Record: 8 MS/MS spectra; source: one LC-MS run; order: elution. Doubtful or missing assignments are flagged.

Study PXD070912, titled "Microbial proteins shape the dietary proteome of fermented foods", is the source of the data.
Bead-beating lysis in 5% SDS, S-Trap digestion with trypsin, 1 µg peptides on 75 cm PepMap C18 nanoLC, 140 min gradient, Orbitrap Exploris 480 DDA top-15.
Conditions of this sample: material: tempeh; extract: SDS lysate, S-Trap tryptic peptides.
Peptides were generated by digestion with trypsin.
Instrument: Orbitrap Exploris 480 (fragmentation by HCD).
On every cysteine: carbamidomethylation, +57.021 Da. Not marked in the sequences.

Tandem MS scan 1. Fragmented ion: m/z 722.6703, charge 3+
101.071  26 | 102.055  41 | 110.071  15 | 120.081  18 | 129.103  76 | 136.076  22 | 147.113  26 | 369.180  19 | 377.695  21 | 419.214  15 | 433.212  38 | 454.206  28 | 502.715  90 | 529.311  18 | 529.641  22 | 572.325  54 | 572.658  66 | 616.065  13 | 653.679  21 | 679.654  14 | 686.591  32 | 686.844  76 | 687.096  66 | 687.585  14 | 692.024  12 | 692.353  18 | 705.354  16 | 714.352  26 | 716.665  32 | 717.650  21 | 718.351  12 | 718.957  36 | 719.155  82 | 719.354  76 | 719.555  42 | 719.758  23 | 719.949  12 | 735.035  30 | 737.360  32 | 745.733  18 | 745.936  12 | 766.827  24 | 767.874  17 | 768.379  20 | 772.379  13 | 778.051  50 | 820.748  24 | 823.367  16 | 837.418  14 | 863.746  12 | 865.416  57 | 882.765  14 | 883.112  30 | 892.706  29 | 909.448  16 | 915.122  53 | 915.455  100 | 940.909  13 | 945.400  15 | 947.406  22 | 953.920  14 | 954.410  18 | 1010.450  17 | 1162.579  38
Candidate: ERGCETRN(deam)GVEENICTLK (prob. 0.80) or something else (prob. 0.20)
Assignments:
101.071  26 ? | 102.055  41 a1 | 110.071  15 ? | 120.081  18 ? | 129.103  76 y1-H2O | 136.076  22 ? | 147.113  26 y1 | 369.180  19 ? | 377.695  21 ? | 419.214  15 ? | 433.212  38 ? | 454.206  28 ? | 502.715  90 b8 2+ | 529.311  18 ? | 529.641  22 ? | 572.325  54 ? | 572.658  66 ? | 616.065  13 ? | 653.679  21 ? | 679.654  14 y17 3+ | 686.591  32 ? | 686.844  76 ? | 687.096  66 ? | 687.585  14 ? | 692.024  12 ? | 692.353  18 ? | 705.354  16 ? | 714.352  26 ? | 716.665  32 precursor-H2O 3+ | 717.650  21 ? | 718.351  12 ? | 718.957  36 ? | 719.155  82 ? | 719.354  76 ? | 719.555  42 ? | 719.758  23 ? | 719.949  12 ? | 735.035  30 ? | 737.360  32 ? | 745.733  18 ? | 745.936  12 ? | 766.827  24 b13 2+ | 767.874  17 ? | 768.379  20 ? | 772.379  13 ? | 778.051  50 ? | 820.748  24 ? | 823.367  16 b14 2+ | 837.418  14 ? | 863.746  12 ? | 865.416  57 ? | 882.765  14 ? | 883.112  30 ? | 892.706  29 ? | 909.448  16 ? | 915.122  53 ? | 915.455  100 ? | 940.909  13 ? | 945.400  15 b16-NH3 2+ | 947.406  22 ? | 953.920  14 ? | 954.410  18 ? | 1010.450  17 b17 2+ | 1162.579  38 y10

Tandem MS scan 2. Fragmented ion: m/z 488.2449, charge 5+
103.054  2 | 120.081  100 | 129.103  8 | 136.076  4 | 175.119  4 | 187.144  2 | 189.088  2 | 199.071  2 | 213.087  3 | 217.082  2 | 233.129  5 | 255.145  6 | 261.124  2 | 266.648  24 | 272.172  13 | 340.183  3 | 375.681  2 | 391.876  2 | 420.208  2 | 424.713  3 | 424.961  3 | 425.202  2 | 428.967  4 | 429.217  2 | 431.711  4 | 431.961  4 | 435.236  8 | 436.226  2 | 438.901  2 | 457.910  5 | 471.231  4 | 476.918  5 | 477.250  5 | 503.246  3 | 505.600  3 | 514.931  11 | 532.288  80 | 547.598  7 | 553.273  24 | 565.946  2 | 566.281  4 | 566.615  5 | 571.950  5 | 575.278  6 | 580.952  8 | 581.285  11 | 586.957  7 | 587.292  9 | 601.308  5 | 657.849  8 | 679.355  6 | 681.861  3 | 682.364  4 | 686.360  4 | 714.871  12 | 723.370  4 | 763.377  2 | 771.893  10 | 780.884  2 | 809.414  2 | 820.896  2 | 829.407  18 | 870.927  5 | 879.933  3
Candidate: PDKGENHARPVLGGNDTFPYPR (prob. 0.99)
Chemical formula: C107H161N33O33
Assignments:
103.054  2 ? | 120.081  100 imm F | 129.103  8 ? | 136.076  4 imm Y | 175.119  4 y1 | 187.144  2 ? | 189.088  2 DT-CO internal | 199.071  2 DT-H2O internal | 213.087  3 b2 | 217.082  2 DT internal | 233.129  5 PY-CO internal | 255.145  6 y2-NH3 | 261.124  2 PY internal | 266.648  24 y4 2+ | 272.172  13 y2 | 340.183  3 y5 2+ | 375.681  2 ? | 391.876  2 ? | 420.208  2 ? | 424.713  3 ? | 424.961  3 ? | 425.202  2 ? | 428.967  4 ? | 429.217  2 ? | 431.711  4 ? | 431.961  4 ? | 435.236  8 y3 | 436.226  2 ? | 438.901  2 b12 3+ | 457.910  5 b13 3+ | 471.231  4 ? | 476.918  5 b14 3+ | 477.250  5 b14 3+ iso1 | 503.246  3 b9 2+ | 505.600  3 ? | 514.931  11 b15 3+ | 532.288  80 y4 | 547.598  7 ? | 553.273  24 b16 3+ | 565.946  2 ? | 566.281  4 ? | 566.615  5 ? | 571.950  5 ? | 575.278  6 ? | 580.952  8 ? | 581.285  11 ? | 586.957  7 b17 3+ | 587.292  9 b17 3+ iso1 | 601.308  5 b11 2+ | 657.849  8 b12 2+ | 679.355  6 y5 | 681.861  3 ? | 682.364  4 ? | 686.360  4 b13 2+ | 714.871  12 b14 2+ | 723.370  4 ? | 763.377  2 y6-NH3 | 771.893  10 b15 2+ | 780.884  2 ? | 809.414  2 ? | 820.896  2 b16-NH3 2+ | 829.407  18 b16 2+ | 870.927  5 b17-H2O 2+ | 879.933  3 b17 2+

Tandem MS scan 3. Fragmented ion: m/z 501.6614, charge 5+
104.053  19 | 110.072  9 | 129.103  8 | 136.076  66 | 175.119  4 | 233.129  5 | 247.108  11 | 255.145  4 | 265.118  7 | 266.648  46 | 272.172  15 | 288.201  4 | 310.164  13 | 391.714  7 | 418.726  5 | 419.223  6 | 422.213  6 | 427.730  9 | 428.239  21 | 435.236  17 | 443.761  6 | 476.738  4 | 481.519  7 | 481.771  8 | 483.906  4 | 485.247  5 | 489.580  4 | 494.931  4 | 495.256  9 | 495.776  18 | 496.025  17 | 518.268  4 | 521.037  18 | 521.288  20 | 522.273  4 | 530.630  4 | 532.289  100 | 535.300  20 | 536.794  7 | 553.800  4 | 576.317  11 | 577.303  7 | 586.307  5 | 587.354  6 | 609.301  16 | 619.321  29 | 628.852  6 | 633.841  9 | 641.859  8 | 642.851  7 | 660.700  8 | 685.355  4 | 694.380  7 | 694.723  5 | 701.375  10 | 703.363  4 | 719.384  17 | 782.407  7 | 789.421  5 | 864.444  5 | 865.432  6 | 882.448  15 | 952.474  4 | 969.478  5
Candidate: EYMTGPVHGIHPLAN(deam)GGGKGLELR (prob. 0.65) or something else (prob. 0.35)
Assignments:
104.053  19 imm M | 110.072  9 imm H | 129.103  8 ? | 136.076  66 imm Y | 175.119  4 y1 | 233.129  5 ? | 247.108  11 ? | 255.145  4 ? | 265.118  7 a2 | 266.648  46 ? | 272.172  15 ? | 288.201  4 y2 | 310.164  13 ? | 391.714  7 ? | 418.726  5 ? | 419.223  6 ? | 422.213  6 ? | 427.730  9 ? | 428.239  21 y13 3+ | 435.236  17 ? | 443.761  6 y9 2+ | 476.738  4 ? | 481.519  7 ? | 481.771  8 ? | 483.906  4 ? | 485.247  5 ? | 489.580  4 ? | 494.931  4 ? | 495.256  9 ? | 495.776  18 ? | 496.025  17 ? | 518.268  4 ? | 521.037  18 ? | 521.288  20 ? | 522.273  4 ? | 530.630  4 y16 3+ | 532.289  100 ? | 535.300  20 ? | 536.794  7 y11 2+ | 553.800  4 ? | 576.317  11 y17 3+ | 577.303  7 ? | 586.307  5 ? | 587.354  6 y5 | 609.301  16 ? | 619.321  29 ? | 628.852  6 ? | 633.841  9 ? | 641.859  8 y13 2+ | 642.851  7 ? | 660.700  8 y20 3+ | 685.355  4 ? | 694.380  7 y21 3+ | 694.723  5 ? | 701.375  10 y14-H2O 2+ | 703.363  4 ? | 719.384  17 ? | 782.407  7 ? | 789.421  5 ? | 864.444  5 ? | 865.432  6 ? | 882.448  15 ? | 952.474  4 ? | 969.478  5 ?

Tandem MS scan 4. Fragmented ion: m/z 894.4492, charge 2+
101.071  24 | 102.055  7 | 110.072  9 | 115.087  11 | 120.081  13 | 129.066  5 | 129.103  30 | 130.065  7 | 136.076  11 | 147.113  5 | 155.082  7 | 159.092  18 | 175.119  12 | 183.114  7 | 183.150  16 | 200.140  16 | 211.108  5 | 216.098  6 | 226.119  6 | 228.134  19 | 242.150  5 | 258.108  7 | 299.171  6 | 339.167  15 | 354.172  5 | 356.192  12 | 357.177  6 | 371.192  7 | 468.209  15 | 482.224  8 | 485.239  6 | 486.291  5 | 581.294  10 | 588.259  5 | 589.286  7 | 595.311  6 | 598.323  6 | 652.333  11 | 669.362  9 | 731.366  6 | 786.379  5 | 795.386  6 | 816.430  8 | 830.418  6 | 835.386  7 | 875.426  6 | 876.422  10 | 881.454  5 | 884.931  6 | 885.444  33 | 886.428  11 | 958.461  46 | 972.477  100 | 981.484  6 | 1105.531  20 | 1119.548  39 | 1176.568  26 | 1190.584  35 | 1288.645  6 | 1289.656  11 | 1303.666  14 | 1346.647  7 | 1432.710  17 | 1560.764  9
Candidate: no confident match

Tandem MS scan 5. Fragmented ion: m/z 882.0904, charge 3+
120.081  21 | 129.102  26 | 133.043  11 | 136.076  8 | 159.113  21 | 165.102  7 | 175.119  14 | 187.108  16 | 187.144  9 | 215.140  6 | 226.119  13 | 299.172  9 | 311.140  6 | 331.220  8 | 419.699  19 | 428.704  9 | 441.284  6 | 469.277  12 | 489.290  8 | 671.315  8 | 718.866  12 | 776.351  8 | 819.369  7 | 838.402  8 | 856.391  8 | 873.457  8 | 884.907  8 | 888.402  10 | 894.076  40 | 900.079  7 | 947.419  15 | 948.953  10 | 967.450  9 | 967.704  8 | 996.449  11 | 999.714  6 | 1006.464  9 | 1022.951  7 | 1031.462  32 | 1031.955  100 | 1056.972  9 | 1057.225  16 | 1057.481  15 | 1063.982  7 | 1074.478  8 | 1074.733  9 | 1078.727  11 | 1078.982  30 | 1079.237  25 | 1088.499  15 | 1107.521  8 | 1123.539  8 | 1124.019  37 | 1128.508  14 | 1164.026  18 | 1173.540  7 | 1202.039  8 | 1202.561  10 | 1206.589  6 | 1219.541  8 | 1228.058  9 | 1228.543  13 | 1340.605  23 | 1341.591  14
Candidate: GALGVAIPGCPETFEEPQ(deam)EQSN(deam)RR (prob. 0.40) or GALGVAIPGCPETFEEPQEQ(deam)SN(deam)RR (prob. 0.35) or GALGVAIPGCPETFEEPQ(deam)EQ(deam)SNRR (prob. 0.05) or something else (prob. 0.20)
Positional isomers that this scan does not fully resolve.
Assignments, assuming the first:
120.081  21 imm F | 129.102  26 ? | 133.043  11 imm C(cam) | 136.076  8 ? | 159.113  21 ? | 165.102  7 ? | 175.119  14 y1 | 187.108  16 ? | 187.144  9 ? | 215.140  6 ? | 226.119  13 ? | 299.172  9 b4 | 311.140  6 ? | 331.220  8 y2 | 419.699  19 ? | 428.704  9 ? | 441.284  6 a6 | 469.277  12 b6 | 489.290  8 ? | 671.315  8 ? | 718.866  12 ? | 776.351  8 ? | 819.369  7 ? | 838.402  8 ? | 856.391  8 ? | 873.457  8 ? | 884.907  8 ? | 888.402  10 ? | 894.076  40 ? | 900.079  7 ? | 947.419  15 ? | 948.953  10 ? | 967.450  9 ? | 967.704  8 ? | 996.449  11 ? | 999.714  6 ? | 1006.464  9 ? | 1022.951  7 y17-H2O 2+ | 1031.462  32 ? | 1031.955  100 y17 2+ | 1056.972  9 ? | 1057.225  16 ? | 1057.481  15 ? | 1063.982  7 ? | 1074.478  8 ? | 1074.733  9 ? | 1078.727  11 ? | 1078.982  30 ? | 1079.237  25 ? | 1088.499  15 y18 2+ | 1107.521  8 ? | 1123.539  8 ? | 1124.019  37 y19 2+ | 1128.508  14 y9-NH3 | 1164.026  18 ? | 1173.540  7 y20 2+ | 1202.039  8 y21 2+ | 1202.561  10 ? | 1206.589  6 ? | 1219.541  8 ? | 1228.058  9 ? | 1228.543  13 ? | 1340.605  23 ? | 1341.591  14 ?

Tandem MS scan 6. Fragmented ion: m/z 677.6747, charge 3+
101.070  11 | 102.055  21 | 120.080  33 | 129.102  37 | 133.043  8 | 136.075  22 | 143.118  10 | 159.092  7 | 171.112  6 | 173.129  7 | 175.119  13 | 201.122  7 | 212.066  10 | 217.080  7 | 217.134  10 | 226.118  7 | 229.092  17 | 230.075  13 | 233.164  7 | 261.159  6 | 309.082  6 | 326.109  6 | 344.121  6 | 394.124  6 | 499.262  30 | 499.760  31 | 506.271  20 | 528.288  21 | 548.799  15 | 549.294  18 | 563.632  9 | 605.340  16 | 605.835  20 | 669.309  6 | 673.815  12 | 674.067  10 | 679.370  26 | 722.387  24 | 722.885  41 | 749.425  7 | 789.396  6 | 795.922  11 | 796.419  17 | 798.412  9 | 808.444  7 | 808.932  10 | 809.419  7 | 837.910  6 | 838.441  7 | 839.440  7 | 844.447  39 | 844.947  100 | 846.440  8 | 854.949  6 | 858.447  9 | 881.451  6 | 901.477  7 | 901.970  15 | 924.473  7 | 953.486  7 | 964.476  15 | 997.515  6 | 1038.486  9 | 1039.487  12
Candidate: NNNPFSFLVPPQESQ(deam)RR (prob. 0.40) or NNNPFSFLVPPQ(deam)ESQRR (prob. 0.40) or something else (prob. 0.20)
Positional isomers that this scan does not fully resolve.
Assignments, assuming the first:
101.070  11 imm Q | 102.055  21 imm E | 120.080  33 imm F | 129.102  37 ? | 133.043  8 ? | 136.075  22 ? | 143.118  10 ? | 159.092  7 ? | 171.112  6 ? | 173.129  7 ? | 175.119  13 y1 | 201.122  7 ? | 212.066  10 b2-NH3 | 217.080  7 ? | 217.134  10 ? | 226.118  7 ? | 229.092  17 b2 | 230.075  13 ? | 233.164  7 ? | 261.159  6 ? | 309.082  6 ? | 326.109  6 b3-NH3 | 344.121  6 ? | 394.124  6 ? | 499.262  30 ? | 499.760  31 y8 2+ | 506.271  20 ? | 528.288  21 ? | 548.799  15 ? | 549.294  18 y9 2+ | 563.632  9 y14 3+ | 605.340  16 ? | 605.835  20 y10 2+ | 669.309  6 ? | 673.815  12 ? | 674.067  10 ? | 679.370  26 y11 2+ | 722.387  24 ? | 722.885  41 y12 2+ | 749.425  7 ? | 789.396  6 ? | 795.922  11 ? | 796.419  17 y13 2+ | 798.412  9 ? | 808.444  7 ? | 808.932  10 ? | 809.419  7 ? | 837.910  6 ? | 838.441  7 ? | 839.440  7 ? | 844.447  39 ? | 844.947  100 y14 2+ | 846.440  8 ? | 854.949  6 ? | 858.447  9 ? | 881.451  6 ? | 901.477  7 ? | 901.970  15 y15 2+ | 924.473  7 ? | 953.486  7 ? | 964.476  15 ? | 997.515  6 ? | 1038.486  9 ? | 1039.487  12 ?

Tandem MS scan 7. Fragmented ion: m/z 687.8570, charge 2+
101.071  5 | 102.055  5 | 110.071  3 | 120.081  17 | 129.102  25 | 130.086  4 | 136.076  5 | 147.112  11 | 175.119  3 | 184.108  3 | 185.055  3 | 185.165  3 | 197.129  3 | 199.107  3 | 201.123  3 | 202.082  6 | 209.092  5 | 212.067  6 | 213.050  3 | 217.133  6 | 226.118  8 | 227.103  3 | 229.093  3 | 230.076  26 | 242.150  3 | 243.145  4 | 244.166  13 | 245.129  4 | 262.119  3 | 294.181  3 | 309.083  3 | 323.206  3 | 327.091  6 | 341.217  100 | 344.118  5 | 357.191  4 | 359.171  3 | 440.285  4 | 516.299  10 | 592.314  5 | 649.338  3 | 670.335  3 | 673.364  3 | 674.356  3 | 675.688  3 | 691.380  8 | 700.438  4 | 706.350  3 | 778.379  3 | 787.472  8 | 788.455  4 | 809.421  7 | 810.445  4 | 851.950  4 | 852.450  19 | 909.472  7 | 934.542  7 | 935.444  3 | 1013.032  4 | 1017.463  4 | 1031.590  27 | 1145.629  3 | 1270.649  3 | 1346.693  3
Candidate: NN(deam)NPFSFLVPPK (prob. 0.75) or N(deam)NNPFSFLVPPK (prob. 0.20)
Positional isomers that this scan does not fully resolve.
Assignments, assuming the first:
101.071  5 ? | 102.055  5 ? | 110.071  3 ? | 120.081  17 imm F | 129.102  25 y1-H2O | 130.086  4 y1-NH3 | 136.076  5 ? | 147.112  11 y1 | 175.119  3 ? | 184.108  3 ? | 185.055  3 ? | 185.165  3 ? | 197.129  3 VP internal | 199.107  3 ? | 201.123  3 ? | 202.082  6 a2 | 209.092  5 ? | 212.067  6 b2-H2O | 213.050  3 b2-NH3 | 217.133  6 PF-CO internal | 226.118  8 ? | 227.103  3 ? | 229.093  3 ? | 230.076  26 b2 | 242.150  3 ? | 243.145  4 ? | 244.166  13 y2 | 245.129  4 PF internal | 262.119  3 ? | 294.181  3 VPP internal | 309.083  3 ? | 323.206  3 y3-H2O | 327.091  6 b3-NH3 | 341.217  100 y3 | 344.118  5 b3 | 357.191  4 ? | 359.171  3 NPF internal | 440.285  4 y4 | 516.299  10 y9 2+ | 592.314  5 PFSFL internal | 649.338  3 ? | 670.335  3 ? | 673.364  3 ? | 674.356  3 ? | 675.688  3 ? | 691.380  8 PFSFLV internal | 700.438  4 y6 | 706.350  3 ? | 778.379  3 ? | 787.472  8 y7 | 788.455  4 ? | 809.421  7 ? | 810.445  4 ? | 851.950  4 ? | 852.450  19 ? | 909.472  7 ? | 934.542  7 y8 | 935.444  3 ? | 1013.032  4 ? | 1017.463  4 b9-NH3 | 1031.590  27 y9 | 1145.629  3 y10 | 1270.649  3 ? | 1346.693  3 ?

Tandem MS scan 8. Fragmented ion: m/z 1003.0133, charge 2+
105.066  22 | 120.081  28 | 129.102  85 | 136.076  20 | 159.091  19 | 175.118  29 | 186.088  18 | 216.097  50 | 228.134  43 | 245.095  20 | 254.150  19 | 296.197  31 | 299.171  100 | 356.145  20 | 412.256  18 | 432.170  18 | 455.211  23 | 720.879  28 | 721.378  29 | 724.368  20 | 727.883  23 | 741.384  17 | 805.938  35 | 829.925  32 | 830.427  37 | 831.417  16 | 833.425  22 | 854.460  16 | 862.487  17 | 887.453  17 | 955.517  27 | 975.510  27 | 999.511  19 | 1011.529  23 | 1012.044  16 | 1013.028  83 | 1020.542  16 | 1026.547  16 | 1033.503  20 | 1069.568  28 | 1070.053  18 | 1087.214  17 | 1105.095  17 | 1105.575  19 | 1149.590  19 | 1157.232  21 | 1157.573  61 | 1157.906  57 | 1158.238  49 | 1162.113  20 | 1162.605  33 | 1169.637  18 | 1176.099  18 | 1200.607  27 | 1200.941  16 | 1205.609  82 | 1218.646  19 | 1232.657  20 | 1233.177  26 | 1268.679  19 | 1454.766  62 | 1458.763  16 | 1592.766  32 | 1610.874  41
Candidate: no confident match